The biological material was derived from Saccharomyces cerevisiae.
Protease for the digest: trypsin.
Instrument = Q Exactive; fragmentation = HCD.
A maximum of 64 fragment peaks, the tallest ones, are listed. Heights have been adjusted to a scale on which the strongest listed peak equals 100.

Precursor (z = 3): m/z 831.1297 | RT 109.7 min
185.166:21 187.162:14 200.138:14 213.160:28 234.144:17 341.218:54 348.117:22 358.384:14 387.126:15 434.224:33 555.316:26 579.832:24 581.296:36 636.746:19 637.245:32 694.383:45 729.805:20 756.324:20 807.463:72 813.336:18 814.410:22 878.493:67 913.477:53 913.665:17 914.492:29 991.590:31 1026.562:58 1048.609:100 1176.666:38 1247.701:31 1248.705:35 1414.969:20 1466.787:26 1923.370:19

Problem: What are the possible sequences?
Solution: VLQVDPFNIFAAQGLAIIFAESK
Match confidence: very high

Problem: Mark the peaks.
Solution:
ion	m/z
a2+	185.166
b2+	213.160
y2+	234.144
b3+	341.218
y4+	434.224
b5+	555.316
y11-H2O++	579.832
y5+	581.296
y6+	694.383
y7+	807.463
y8+	878.493
b8+	913.477
y9+	991.590
b9+	1026.562
y10+	1048.609
y11+	1176.666
y12+	1247.701
y12+ iso1	1248.705